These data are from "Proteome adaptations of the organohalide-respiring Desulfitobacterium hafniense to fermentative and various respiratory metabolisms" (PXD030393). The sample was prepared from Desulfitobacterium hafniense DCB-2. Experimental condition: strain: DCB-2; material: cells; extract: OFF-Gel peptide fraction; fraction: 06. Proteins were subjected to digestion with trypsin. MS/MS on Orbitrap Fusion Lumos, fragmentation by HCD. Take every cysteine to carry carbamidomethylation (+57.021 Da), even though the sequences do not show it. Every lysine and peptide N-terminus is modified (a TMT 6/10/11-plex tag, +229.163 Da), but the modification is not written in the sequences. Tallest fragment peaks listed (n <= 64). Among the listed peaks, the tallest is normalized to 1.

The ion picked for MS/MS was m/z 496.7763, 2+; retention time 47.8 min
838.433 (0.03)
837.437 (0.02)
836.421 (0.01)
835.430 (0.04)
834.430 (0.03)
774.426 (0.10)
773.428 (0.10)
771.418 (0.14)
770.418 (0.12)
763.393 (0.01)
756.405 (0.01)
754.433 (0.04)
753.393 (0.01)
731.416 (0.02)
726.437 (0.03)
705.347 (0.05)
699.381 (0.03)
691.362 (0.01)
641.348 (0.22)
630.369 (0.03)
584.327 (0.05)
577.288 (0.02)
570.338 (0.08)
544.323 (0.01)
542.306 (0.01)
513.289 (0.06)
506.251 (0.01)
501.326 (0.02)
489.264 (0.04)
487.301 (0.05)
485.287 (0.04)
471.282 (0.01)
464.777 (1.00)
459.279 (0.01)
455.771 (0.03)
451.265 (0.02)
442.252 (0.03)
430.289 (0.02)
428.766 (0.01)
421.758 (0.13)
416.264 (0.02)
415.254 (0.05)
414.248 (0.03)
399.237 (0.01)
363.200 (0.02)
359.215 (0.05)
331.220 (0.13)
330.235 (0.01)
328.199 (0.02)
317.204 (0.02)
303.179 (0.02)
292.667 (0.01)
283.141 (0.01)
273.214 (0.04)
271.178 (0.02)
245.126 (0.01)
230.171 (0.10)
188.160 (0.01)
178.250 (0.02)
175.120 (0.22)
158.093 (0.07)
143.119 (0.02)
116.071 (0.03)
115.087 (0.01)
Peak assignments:
- 175.120: y(1)
- 416.264: y(4)
- 487.301: y(5)
- 359.215: b(1)
- 506.251: b(2)
- 577.288: b(3)
- 705.347: b(5)
- 158.093: y(1)-NH3
- 271.178: y(2)-NH3
- 328.199: y(3)-NH3
- 399.237: y(4)-NH3
- 570.338: y(6)-CH4SO
- 442.252: b(2)-CH4SO
- 513.289: b(3)-CH4SO
- 584.327: b(4)-CH4SO
- 641.348: b(5)-CH4SO
- 754.433: b(6)-CH4SO
- 331.220: a(1)
- 464.777: precursor-CH4SO++
- 230.171: intact tag
What it could be:
1. EM(ox)AAGIR (confidence 99%)
Theoretical neutral mass: 991.5324 Da
Source protein: Putative competence-damage inducible protein (cinA, B8G081)
Residues: 334-340
Protein's organism: Desulfitobacterium hafniense
Order not shown by the fragments: A4-G5